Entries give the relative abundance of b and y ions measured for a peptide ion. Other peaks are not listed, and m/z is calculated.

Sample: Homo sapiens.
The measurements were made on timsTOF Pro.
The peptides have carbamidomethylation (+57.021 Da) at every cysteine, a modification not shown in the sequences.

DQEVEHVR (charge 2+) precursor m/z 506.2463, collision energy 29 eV
274.187 46 y2+
411.246 58 y3+
540.289 71 y4+
639.357 100 y5+
768.400 70 y6+

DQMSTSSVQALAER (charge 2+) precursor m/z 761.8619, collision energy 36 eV
244.093 99 b2+
375.199 61 y3+
462.165 82 b4+
488.283 51 y4+
563.213 78 b5+
687.378 70 y6+
737.277 100 b7+
786.447 47 y7+
836.345 69 b8+
873.479 69 y8+
960.511 63 y9+
1061.559 66 y10+
1148.591 93 y11+

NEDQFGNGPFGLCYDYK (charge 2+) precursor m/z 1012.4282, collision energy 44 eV
310.176 59 y2+
359.120 52 b3+
487.178 50 b4+
588.266 59 y4+
634.247 60 b5+
691.268 57 b6+
748.297 27 y5+
805.311 63 b7+
861.381 45 y6+
862.333 45 b8+
918.403 68 y7+
959.385 36 b9+
1106.454 66 b10+
1162.524 100 y9+
1219.545 42 y10+
1276.559 55 b12+
1333.588 71 y11+
1436.590 23 b13+

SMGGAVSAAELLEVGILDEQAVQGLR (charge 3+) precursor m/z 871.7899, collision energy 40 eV
345.224 100 y3+
473.283 46 y4+
503.228 71 b6+
572.352 88 y5+
643.389 60 y6+
661.297 40 b8+
732.334 54 b9+
771.447 64 y7+
861.377 87 b10+
900.490 67 y8+
974.461 10 b11+
1015.517 86 y9+
1128.601 66 y10+
1298.706 19 y12+

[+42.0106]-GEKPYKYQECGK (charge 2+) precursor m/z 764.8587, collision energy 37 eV
364.165 38 y3+
621.266 26 y5+
745.388 40 b6+
784.329 37 y6+
908.451 100 b7+
912.424 42 y7+
1165.552 67 b9+

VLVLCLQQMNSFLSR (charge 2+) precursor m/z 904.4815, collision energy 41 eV
213.160 46 b2+
262.151 39 y2+
312.228 67 b3+
375.235 100 y3+
425.312 31 b4+
522.303 43 y4+
585.343 61 b5+
609.336 38 y5+
698.427 50 b6+
723.378 49 y6+
826.486 63 b7+
854.419 56 y7+
954.544 59 b8+
982.477 59 y8+
1110.536 32 y9+
1223.620 6 y10+
1286.660 43 b11+
1383.651 34 y11+
1496.735 54 y12+
1595.803 24 y13+

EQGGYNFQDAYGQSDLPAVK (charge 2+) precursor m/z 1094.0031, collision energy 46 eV
414.271 53 y4+
527.355 42 y5+
535.215 69 b5+
642.382 22 y6+
649.258 96 b6+
729.414 49 y7+
796.326 100 b7+
914.494 78 y9+
924.385 64 b8+
1039.412 53 b9+
1077.557 33 y10+
1110.449 63 b10+
1263.622 33 y12+